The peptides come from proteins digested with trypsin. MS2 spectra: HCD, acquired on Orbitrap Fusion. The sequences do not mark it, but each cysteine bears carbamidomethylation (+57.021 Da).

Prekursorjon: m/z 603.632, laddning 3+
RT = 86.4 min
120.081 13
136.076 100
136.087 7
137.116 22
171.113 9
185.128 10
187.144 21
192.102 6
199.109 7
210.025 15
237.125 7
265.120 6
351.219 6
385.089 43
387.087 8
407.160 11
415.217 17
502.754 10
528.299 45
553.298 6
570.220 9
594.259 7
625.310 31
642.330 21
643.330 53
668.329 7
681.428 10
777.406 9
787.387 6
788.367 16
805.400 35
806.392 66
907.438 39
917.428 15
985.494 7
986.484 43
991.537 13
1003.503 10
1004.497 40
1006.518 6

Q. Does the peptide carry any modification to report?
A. Yes, the peptide has a heavy SILAC label on K1 and a heavy SILAC label on R14.

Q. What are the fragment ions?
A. 136.076 (Y immonium); 185.128 (y1); 199.109 (y3-18^2); 237.125 (int. TY-28); 265.120 (int. TY); 407.160 (int. YEN); 415.217 (y3); 502.754 (y8^2); 528.299 (b4); 570.220 (int. YENY); 625.310 (b5-17); 642.330 (b5); 643.330 (y5); 777.406 (a6); 787.387 (b6-18); 788.367 (b6-17); 805.400 (b6); 806.392 (y6); 907.438 (y7); 985.494 (b8-18); 986.484 (b8-17); 1003.503 (b8); 1004.497 (y8)

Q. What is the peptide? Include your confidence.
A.
1. K[Label:13C(6)15N(2)]VYENYPTYDLTER[Label:13C(6)15N(4)] (99%)

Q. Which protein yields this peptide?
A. Protein DEK (DEK, P35659), residues 349 to 362.

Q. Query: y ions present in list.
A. y1, y3, y5, y6, y7 and y8.

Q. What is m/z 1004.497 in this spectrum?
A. The identity of the m/z 1004.497 peak is y8: the last 8 residues (PTYDLTER), charge 1+.